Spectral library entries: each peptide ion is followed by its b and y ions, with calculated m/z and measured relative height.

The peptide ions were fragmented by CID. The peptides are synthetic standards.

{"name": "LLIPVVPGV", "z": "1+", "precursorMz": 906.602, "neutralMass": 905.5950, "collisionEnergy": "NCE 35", "mass": [272.160, 340.259, 371.229, 437.312, 470.297, 536.381, 567.350, 635.449, 680.434, 732.502, 789.523, 793.518], "I": [6, 1, 3, 1, 1, 3, 33, 100, 4, 2, 2, 1], "ann": ["y3", "b3", "y4", "b4", "y5", "b5", "y6", "b6", "y7", "b7", "b8", "y8"]}

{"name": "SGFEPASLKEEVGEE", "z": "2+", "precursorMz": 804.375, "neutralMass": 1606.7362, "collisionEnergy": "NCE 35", "mass": [277.103, 292.129, 334.124, 410.190, 421.172, 433.193, 459.240, 510.248, 518.225, 562.235, 588.283, 589.262, 594.293, 637.817, 658.814, 666.328, 676.294, 691.278, 730.849, 732.349, 789.378, 819.373, 917.473, 932.457, 1019.489, 1046.515, 1090.526, 1175.558, 1187.579, 1274.626, 1316.622, 1331.648, 1460.690, 1463.690], "I": [8, 5, 8, 1, 20, 7, 1, 1, 1, 2, 2, 8, 17, 7, 9, 5, 7, 4, 62, 5, 11, 22, 3, 14, 17, 5, 5, 19, 100, 50, 4, 9, 2, 1], "ann": ["y2", "b3", "y3", "y7^2", "b4", "y4", "b9^2", "y9^2", "b5", "y5", "b11^2", "b6", "y11^2", "b12^2", "y12^2", "b13^2", "b7", "y6", "b14^2", "y13^2", "b8", "y7", "b9", "y8", "y9", "b10", "y10", "b11", "y11", "b12", "y12", "b13", "b14", "y13"]}

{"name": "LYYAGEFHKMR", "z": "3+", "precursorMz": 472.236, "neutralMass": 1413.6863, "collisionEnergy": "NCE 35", "mass": [175.119, 277.155, 286.160, 306.159, 359.694, 424.216, 434.254, 440.218, 452.727, 488.245, 491.227, 511.255, 555.274, 568.277, 569.777, 651.308, 697.319, 718.382, 844.388, 847.424, 904.446, 975.483, 981.446, 1138.546], "I": [1, 9, 1, 1, 1, 1, 1, 2, 6, 9, 1, 1, 1, 1, 100, 11, 1, 1, 1, 1, 1, 1, 1, 1], "ann": ["y1", "b2", "y4^2", "y2", "y5^2", "y6^2", "y3", "b3", "y7^2", "y8^2", "b8^2", "b4", "b9^2", "b5", "y9^2", "y10^2", "b6", "y5", "b7", "y6", "y7", "y8", "b8", "y9"]}

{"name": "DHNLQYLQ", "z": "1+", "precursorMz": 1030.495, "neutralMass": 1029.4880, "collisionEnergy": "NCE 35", "mass": [367.136, 423.224, 480.220, 551.282, 608.279, 664.366, 771.342, 778.409, 884.426, 915.468], "I": [4, 1, 9, 2, 20, 2, 51, 3, 100, 7], "ann": ["b3", "y3", "b4", "y4", "b5", "y5", "b6", "y6", "b7", "y7"]}

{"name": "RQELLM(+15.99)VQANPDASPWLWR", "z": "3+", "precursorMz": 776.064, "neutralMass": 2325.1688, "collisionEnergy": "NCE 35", "mass": [264.150, 285.167, 361.198, 379.211, 394.210, 414.210, 422.727, 443.744, 474.282, 507.774, 527.294, 543.292, 564.285, 621.307, 640.378, 648.840, 656.825, 660.362, 706.354, 720.855, 741.872, 757.414, 785.388, 787.413, 833.914, 843.906, 844.446, 886.482, 900.448, 915.484, 926.954, 956.991, 983.496, 1014.540, 1021.512, 1030.510, 1085.541, 1085.577, 1127.563, 1199.620, 1241.606, 1296.673, 1312.643, 1411.700, 1440.702, 1482.737, 1539.770, 1569.769], "I": [1, 1, 11, 13, 7, 2, 4, 11, 9, 23, 9, 29, 70, 25, 15, 11, 6, 6, 12, 10, 45, 100, 11, 21, 3, 5, 36, 16, 5, 20, 5, 2, 32, 18, 2, 8, 18, 18, 98, 40, 17, 2, 10, 1, 2, 1, 1, 2], "ann": ["b4^2", "b2", "y2", "y5^2", "b6^2", "b3", "y6^2", "b7^2", "y3", "b8^2", "b4", "b9^2", "y9^2", "y10^2", "b5", "b11^2", "y11^2", "y4", "b12^2", "y12^2", "b13^2", "y5", "b14^2", "b6", "b15^2", "y14^2", "y6", "b7", "y15^2", "y7", "b16^2", "y16^2", "b17^2", "b8", "y17^2", "y8", "y18^2", "b9", "y9", "b10", "y10", "b11", "y11", "b12", "y12", "b13", "y13", "b14"]}

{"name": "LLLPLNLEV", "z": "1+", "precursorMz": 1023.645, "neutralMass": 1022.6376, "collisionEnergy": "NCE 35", "mass": [340.259, 360.213, 437.312, 474.256, 550.396, 587.340, 664.439, 684.393, 777.523, 797.477, 906.566, 910.561], "I": [1, 1, 4, 1, 10, 1, 18, 100, 27, 31, 28, 1], "ann": ["b3", "y3", "b4", "y4", "b5", "y5", "b6", "y6", "b7", "y7", "b8", "y8"]}

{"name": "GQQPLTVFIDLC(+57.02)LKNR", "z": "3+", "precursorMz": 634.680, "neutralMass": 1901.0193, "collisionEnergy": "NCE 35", "mass": [186.087, 209.132, 289.162, 314.146, 345.689, 402.231, 411.199, 417.257, 459.745, 516.287, 524.283, 530.341, 589.821, 625.330, 639.355, 689.879, 690.372, 724.399, 746.421, 794.948, 803.456, 858.977, 864.461, 871.467, 918.483, 984.551, 1031.567, 1099.578, 1178.635, 1212.662, 1277.703], "I": [2, 1, 1, 5, 1, 1, 1, 1, 1, 1, 1, 2, 4, 3, 2, 2, 2, 1, 2, 62, 1, 100, 1, 1, 1, 1, 1, 1, 1, 1, 1], "ann": ["b2", "y3^2", "y2", "b3", "y5^2", "y6^2", "b4", "y3", "y7^2", "y8^2", "b5", "y4", "y9^2", "b6", "y10^2", "y11^2", "y5", "b7", "y12^2", "y13^2", "y6", "y14^2", "b15^2", "b8", "y7", "b9", "y8", "b10", "y9", "b11", "y10"]}

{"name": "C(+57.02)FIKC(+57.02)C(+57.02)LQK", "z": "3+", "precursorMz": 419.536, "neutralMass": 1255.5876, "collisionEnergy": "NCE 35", "mass": [138.089, 147.113, 194.631, 274.647, 275.146, 275.171, 308.106, 354.662, 355.162, 388.255, 421.190, 435.177, 475.252, 491.719, 548.286, 548.786, 549.285, 555.748, 708.317, 709.316, 836.412, 869.347, 949.496, 982.431], "I": [1, 5, 1, 1, 2, 2, 11, 10, 10, 8, 1, 4, 100, 4, 7, 31, 31, 5, 11, 6, 1, 1, 1, 1], "ann": ["y2^2", "y1", "y3^2", "y4^2", "b4^2", "y2", "b2", "y5^2", "b5^2", "y3", "b3", "b6^2", "y7^2", "b7^2", "y4", "y8^2", "b4", "b8^2", "y5", "b5", "y6", "b6", "y7", "b7"]}

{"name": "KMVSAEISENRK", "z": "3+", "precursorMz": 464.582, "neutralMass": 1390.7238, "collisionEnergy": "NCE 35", "mass": [147.113, 152.111, 209.132, 260.143, 273.653, 303.214, 317.169, 323.665, 359.211, 373.711, 380.207, 417.257, 423.723, 438.233, 446.243, 473.751, 488.244, 517.267, 517.280, 545.266, 546.299, 566.801, 623.316, 646.323, 746.416, 759.407, 846.439, 875.458, 946.495, 975.482, 1033.527, 1132.596], "I": [1, 1, 4, 2, 1, 1, 13, 1, 2, 38, 1, 9, 1, 2, 4, 3, 1, 23, 23, 1, 10, 100, 6, 21, 6, 4, 1, 1, 1, 1, 2, 1], "ann": ["y1", "y2^2", "y3^2", "b2", "y4^2", "y2", "y5^2", "b6^2", "b3", "y6^2", "b7^2", "y3", "b8^2", "y7^2", "b4", "y8^2", "b9^2", "y9^2", "b5", "b10^2", "y4", "y10^2", "b11^2", "b6", "y6", "b7", "b8", "y7", "y8", "b9", "y9", "y10"]}

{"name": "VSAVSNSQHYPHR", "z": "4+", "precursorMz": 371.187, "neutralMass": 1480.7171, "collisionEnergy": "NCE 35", "mass": [175.119, 187.108, 205.119, 237.122, 258.145, 279.809, 286.651, 312.178, 346.834, 355.180, 357.213, 375.844, 408.867, 409.231, 419.209, 432.546, 455.723, 461.557, 519.747, 537.254, 558.288, 563.263, 572.294, 585.781, 612.797, 645.320, 648.316, 709.353, 837.411], "I": [1, 9, 1, 1, 2, 1, 1, 1, 1, 1, 2, 1, 24, 24, 2, 77, 15, 100, 4, 1, 1, 40, 1, 1, 18, 1, 1, 1, 1], "ann": ["y1", "b2", "y3^2", "y5^3", "b3", "y6^3", "y4^2", "y2", "y8^3", "y5^2", "b4", "y9^3", "y10^3", "y3", "y6^2", "y11^3", "b9^2", "y12^3", "y8^2", "b10^2", "b6", "y9^2", "y4", "b11^2", "y10^2", "b7", "y11^2", "y5", "y6"]}

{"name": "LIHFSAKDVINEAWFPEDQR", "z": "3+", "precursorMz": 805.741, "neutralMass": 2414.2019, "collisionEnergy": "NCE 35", "mass": [227.175, 299.671, 303.178, 322.654, 335.190, 364.234, 396.188, 399.237, 418.204, 489.227, 506.285, 511.303, 524.746, 547.247, 562.827, 598.335, 619.848, 644.300, 646.289, 669.372, 684.370, 702.831, 719.888, 752.365, 791.368, 797.467, 809.878, 812.928, 873.926, 886.462, 909.444, 912.494, 934.988, 952.961, 977.448, 999.510, 1011.562, 1048.485, 1057.023, 1095.024, 1121.052, 1124.646, 1177.527, 1238.689, 1291.570, 1367.732, 1404.654, 1438.769, 1624.848, 1746.845, 1771.917], "I": [1, 1, 7, 1, 1, 4, 2, 1, 2, 3, 2, 3, 1, 2, 4, 4, 6, 87, 7, 4, 15, 2, 77, 1, 67, 5, 1, 7, 2, 100, 2, 2, 2, 6, 45, 4, 4, 12, 9, 3, 3, 7, 3, 2, 3, 1, 1, 4, 1, 1, 1], "ann": ["b2", "b5^2", "y2", "y5^2", "b6^2", "b3", "y6^2", "b7^2", "y3", "y7^2", "b9^2", "b4", "y8^2", "y4", "b10^2", "b5", "b11^2", "y5", "y10^2", "b6", "b12^2", "y11^2", "b13^2", "y12^2", "y6", "b7", "y13^2", "b14^2", "y14^2", "b15^2", "y15^2", "b8", "b16^2", "y16^2", "y7", "b17^2", "b9", "y8", "b18^2", "y18^2", "b19^2", "b10", "y9", "b11", "y10", "b12", "y11", "b13", "b14", "y14", "b15"]}